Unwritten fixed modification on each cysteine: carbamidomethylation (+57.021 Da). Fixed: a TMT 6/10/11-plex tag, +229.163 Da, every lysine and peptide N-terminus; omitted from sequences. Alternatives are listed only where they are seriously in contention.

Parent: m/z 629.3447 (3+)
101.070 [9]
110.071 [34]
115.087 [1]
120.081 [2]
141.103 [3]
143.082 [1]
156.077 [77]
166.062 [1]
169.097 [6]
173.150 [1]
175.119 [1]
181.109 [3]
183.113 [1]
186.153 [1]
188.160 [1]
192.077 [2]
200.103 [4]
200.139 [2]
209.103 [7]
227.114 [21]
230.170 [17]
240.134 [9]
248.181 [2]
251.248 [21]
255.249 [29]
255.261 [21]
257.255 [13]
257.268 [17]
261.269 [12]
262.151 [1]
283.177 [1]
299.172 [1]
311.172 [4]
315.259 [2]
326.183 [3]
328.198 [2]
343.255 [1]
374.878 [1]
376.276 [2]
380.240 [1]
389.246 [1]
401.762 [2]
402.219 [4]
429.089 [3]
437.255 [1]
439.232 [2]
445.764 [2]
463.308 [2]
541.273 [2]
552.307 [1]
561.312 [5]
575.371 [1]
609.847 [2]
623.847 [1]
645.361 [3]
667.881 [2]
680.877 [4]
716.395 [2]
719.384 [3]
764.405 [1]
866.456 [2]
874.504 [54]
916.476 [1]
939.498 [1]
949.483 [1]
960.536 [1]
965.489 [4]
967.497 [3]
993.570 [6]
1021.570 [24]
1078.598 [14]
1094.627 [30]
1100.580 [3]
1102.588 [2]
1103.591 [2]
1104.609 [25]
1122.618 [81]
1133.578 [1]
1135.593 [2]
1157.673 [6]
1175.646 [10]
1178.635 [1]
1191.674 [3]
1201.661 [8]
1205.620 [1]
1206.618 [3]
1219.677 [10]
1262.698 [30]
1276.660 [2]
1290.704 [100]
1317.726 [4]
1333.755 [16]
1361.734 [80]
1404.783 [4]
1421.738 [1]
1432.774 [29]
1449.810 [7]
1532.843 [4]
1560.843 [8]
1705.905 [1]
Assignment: GDKDFTPAAAQVAH
Est. probability: 0.99
Molecular formula: C78[13C]8H134N20[15N]2O25
Theoretical neutral mass: 1885.0100 Da
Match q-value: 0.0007
Source protein: Death-associated protein (A0A3Q2CCU6)
Observed mass: 1885.012 Da
Order not fixed by the main ion series: G1-D2
Annotation: {"101.070": "imm. Q", "110.071": "imm. H", "115.087": "internal AA-28", "120.081": "imm. F", "141.103": "internal PA-28", "143.082": "internal AA", "156.077": "y1", "169.097": "internal PA", "200.103": "internal AQ", "209.103": "y2-18", "227.114": "y2", "230.170": "whole tag", "240.134": "internal PAA", "299.172": "internal AQV", "311.172": "internal PAAA", "326.183": "y3", "380.240": "b3(2+)", "402.219": "b2", "439.232": "internal PAAAQ", "764.405": "y8", "874.504": "b4", "993.570": "a5", "1021.570": "b5", "1094.627": "a6", "1104.609": "b6-18", "1122.618": "b6", "1191.674": "a7", "1201.661": "b7-18", "1219.677": "b7", "1290.704": "b8", "1333.755": "a9", "1361.734": "b9", "1404.783": "a10", "1432.774": "b10", "1532.843": "a11", "1560.843": "b11"}

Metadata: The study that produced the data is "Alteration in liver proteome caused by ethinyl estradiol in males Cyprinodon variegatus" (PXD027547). Derived from Cyprinodon variegatus. Conditions of this sample: run type: fraction series; material: liver; sex: male; TMT mix: 5 ethinyl estradiol 100 ng/L pools and 5 solvent control (DMSO) pools; time: 7 days exposure. The protease here was trypsin. Which instrument? LTQ Orbitrap Elite.